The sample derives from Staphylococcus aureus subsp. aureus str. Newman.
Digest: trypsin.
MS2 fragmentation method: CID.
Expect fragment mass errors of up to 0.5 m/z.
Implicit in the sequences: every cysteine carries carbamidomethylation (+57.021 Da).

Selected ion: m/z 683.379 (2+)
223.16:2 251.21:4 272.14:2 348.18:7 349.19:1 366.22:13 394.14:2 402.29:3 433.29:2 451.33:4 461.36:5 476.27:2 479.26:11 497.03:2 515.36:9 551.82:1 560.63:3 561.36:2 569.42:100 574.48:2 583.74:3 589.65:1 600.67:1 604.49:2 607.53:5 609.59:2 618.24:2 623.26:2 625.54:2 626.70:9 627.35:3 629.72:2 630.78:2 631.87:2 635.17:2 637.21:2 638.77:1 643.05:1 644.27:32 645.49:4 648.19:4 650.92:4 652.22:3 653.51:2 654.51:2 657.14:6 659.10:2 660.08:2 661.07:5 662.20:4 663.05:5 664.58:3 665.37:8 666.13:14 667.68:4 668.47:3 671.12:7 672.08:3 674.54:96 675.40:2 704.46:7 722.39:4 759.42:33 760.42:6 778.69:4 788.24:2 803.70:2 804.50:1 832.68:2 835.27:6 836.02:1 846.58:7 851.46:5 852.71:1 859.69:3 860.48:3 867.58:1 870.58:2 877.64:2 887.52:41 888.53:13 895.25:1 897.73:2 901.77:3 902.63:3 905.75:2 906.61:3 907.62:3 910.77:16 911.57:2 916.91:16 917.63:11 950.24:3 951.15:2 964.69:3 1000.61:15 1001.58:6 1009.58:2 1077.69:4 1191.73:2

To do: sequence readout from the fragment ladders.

Since the precursor at m/z 683.379 has charge 2+, its neutral mass is 1364.743 Da.

y ions, from the C-terminus, starting at water plus a proton (19.018):
y(n) 402.29: +383.27 = residues left unassigned
y(n) 515.36: +113.07 = L/I
y(n) 644.27: +128.91 = E
y(n) 759.42: +115.15 = D
y(n) 887.52: +128.10 = K/Q
y(n) 1000.61: +113.09 = L/I
Remaining mass between the last y ion and MH+: 365.14 = residues left unassigned

b series, read from the N-terminus, starting from a proton (1.007):
b(n) 366.22: +365.21 = residues left unassigned
b(n) 479.26: +113.04 = L/I
b(n) 607.53: +128.27 = K/Q
b(n) 722.39: +114.86 = D
b(n) 851.46: +129.07 = E
b(n) 1077.69: +226.23 = a mass that would fit E + P, or L/I + L/I
b(n) 1191.73: +114.04 = N
Subtracting water and the last b ion from MH+: 156.01 = R

From b 1077.69, y 402.29 and the neutral mass: 113.22 = L/I

Result: [365.21 Da]L(K/Q)DELLNR, incomplete where a mass is shown. L = Leu or Ile.

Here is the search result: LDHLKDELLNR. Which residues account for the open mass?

365.21 Da is LDH, whose residues add up to 365.170.
Whole peptide: calculated 1364.741 Da, measured 1364.743.

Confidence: very high
Identified fragments: y9²⁺ at 569.42 | precursor-H2O²⁺ at 674.54 | y7 at 887.52 | y6 at 759.42 | y5 at 644.27 | y8 at 1000.61 | b3 at 366.22 | y7 M+1 at 888.53 | b4 at 479.26 | y4 at 515.36 | y10²⁺ at 626.70 | b6-H2O at 704.46 | b3-H2O at 348.18 | y8 M+1 at 1001.58 | y6 M+1 at 760.42 | b5 at 607.53 | b7 at 851.46 | b4-H2O at 461.36 | b9 at 1077.69 | a4 at 451.33 | b6 at 722.39 | y3 at 402.29 | b10 at 1191.73